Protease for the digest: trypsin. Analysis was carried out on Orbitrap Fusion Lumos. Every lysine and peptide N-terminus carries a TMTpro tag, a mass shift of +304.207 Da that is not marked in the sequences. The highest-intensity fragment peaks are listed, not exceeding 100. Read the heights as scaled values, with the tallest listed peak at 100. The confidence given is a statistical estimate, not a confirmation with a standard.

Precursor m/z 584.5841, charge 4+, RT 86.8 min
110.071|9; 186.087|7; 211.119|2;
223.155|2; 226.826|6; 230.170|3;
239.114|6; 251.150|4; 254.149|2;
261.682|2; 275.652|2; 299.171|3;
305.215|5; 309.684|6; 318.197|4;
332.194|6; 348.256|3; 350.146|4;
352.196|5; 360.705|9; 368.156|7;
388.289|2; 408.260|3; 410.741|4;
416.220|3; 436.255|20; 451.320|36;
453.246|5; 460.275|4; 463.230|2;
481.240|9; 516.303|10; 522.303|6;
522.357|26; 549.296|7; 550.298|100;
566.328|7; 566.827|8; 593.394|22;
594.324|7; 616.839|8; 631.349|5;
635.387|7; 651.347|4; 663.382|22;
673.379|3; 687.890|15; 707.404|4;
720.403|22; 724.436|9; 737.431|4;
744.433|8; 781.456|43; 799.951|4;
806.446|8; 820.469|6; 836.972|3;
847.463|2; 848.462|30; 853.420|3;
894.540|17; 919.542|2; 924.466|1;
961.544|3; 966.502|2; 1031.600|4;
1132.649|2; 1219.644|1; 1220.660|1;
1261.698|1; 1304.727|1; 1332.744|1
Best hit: MNIGQILETHLGMAAK 99%
Mods: only the fixed ones
Molecular formula: C90[13C]14H177N23[15N]4O28S2
Share of listed intensity explained: 81%
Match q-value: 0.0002
Measured neutral mass: 2334.307 Da
Assignments: b2 = 550.30 | y5 = 781.46 | y1 = 451.32 | b5 = 848.46 | y2 = 522.36 | b4 = 720.40 | y3 = 593.39 | b3 = 663.38 | b1 = 436.26 | y6 = 894.54 | y10++ = 687.89 | y7++ = 516.30 | y4 = 724.44 | imm H = 110.07 | int. LETH = 481.24 | b12++ = 806.45 | y8++ = 566.83 | y11++ = 744.43 | int. GQ = 186.09 | int. ETH = 368.16 | a3 = 635.39 | int. TH = 239.11 | a2 = 522.30 | a5 = 820.47 | y9++ = 631.35 | int. THL = 352.20 | cleaved tag = 305.22 | int. ETH-H2O = 350.15 | int. HL = 251.15 | y7 = 1031.60 | y4-NH3 = 707.40 | y12-NH3++ = 799.95 | b6 = 961.54 | y13++ = 836.97 | int. IGQ = 299.17 | a1 = 408.26 | int. HL-CO = 223.16 | int. TH-CO = 211.12 | y8 = 1132.65 | y2++ = 261.68 | b9 = 1304.73 | y9 = 1261.70